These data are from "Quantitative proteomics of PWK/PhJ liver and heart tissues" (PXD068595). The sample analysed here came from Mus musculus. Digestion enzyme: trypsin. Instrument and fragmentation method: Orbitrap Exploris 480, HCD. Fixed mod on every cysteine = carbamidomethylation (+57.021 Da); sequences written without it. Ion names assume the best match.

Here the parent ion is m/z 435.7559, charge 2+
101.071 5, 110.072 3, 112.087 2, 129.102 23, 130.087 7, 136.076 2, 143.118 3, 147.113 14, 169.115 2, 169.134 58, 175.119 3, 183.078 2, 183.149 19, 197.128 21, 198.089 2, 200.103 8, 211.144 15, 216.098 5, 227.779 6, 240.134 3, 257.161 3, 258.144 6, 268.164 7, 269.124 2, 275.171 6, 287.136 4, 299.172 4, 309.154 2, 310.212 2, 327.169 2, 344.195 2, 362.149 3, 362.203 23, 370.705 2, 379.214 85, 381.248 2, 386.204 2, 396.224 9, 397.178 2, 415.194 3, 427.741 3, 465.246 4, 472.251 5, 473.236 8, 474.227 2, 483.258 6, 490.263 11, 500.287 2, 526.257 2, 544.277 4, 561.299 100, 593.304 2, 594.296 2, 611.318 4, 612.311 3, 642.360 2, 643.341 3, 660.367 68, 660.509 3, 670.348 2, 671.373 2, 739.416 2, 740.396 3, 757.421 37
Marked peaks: 147.113: y1 +K; 275.171: y2 +Q; 362.203: y3 +S; 490.263: y4 +Q; 561.299: y5 +A; 660.367: y6 +V; 757.421: y7 +P; 379.214: y7^2; 211.144: b2 +LP; 310.212: b3 +V; 381.248: b4 +A; 129.102: y1-H2O; 130.087: y1-NH3; 257.161: y2-H2O; 258.144: y2-NH3; 344.195: y3-H2O; 472.251: y4-H2O; 473.236: y4-NH3; 544.277: y5-NH3; 642.360: y6-H2O; 643.341: y6-NH3; 739.416: y7-H2O; 740.396: y7-NH3; 183.149: a2; 169.134: internal PV-CO; 197.128: internal PV; 198.089: internal QS-H2O; 200.103: internal AQ; 216.098: internal QS; 268.164: internal PVA; 269.124: internal AQS-H2O; 287.136: internal AQS; 299.172: internal VAQ; 386.204: internal VAQS; 396.224: internal PVAQ; 415.194: internal AQSQ; 483.258: internal PVAQS; 611.318: internal PVAQSQ; 101.071: Q immonium
ID: LPVAQSQK
ID confidence: firm
Other candidates: none
Modifications: none | Calculated mass: 869.4971 Da | Explained intensity: 90% | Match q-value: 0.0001 | Precursor neutral mass: 869.497 Da